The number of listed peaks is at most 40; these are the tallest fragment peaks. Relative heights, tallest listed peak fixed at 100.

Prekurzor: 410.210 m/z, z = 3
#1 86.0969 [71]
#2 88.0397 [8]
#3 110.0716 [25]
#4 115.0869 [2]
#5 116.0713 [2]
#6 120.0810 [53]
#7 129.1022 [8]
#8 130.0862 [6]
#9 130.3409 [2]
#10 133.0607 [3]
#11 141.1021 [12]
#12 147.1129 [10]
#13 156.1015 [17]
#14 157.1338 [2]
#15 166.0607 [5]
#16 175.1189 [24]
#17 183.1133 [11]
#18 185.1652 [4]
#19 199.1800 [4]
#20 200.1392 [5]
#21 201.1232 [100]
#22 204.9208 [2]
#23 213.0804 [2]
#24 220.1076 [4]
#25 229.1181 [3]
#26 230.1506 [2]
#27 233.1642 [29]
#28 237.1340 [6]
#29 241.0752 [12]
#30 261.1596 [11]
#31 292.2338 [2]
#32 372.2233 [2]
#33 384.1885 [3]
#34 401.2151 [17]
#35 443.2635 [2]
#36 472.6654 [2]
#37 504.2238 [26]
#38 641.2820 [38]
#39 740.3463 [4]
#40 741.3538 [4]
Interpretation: DIFLVHCPER
Confidence: confident
Matched intensity: 79%; Bond coverage: 6 of 9; Protein: Nucleotide sugar dehydrogenase family protein (BG04_3410, A0A0B6ADF6); Taxon: Priestia megaterium; Observed mass: 1227.608 Da
Annotated peaks: L/I immonium at 86.0969, a1 at 88.0397, H immonium at 110.0716, F immonium at 120.0810, y1 at 175.1189, a2 at 201.1232, HC-CO internal at 213.0804, b2 at 229.1181, IF-CO internal at 233.1642, VH internal at 237.1340, HC internal at 241.0752, IF internal at 261.1596, y3-NH3 at 384.1885, y3 at 401.2151, y4 at 504.2238, y5 at 641.2820, y6 at 740.3463

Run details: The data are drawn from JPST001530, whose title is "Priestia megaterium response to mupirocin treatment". Sample organism: Priestia megaterium NBRC 15308 = ATCC 14581. Sample details: strain: NBRC 15308 (ATCC 14581). Protein cleavage by trypsin. The peptides were measured on Q Exactive.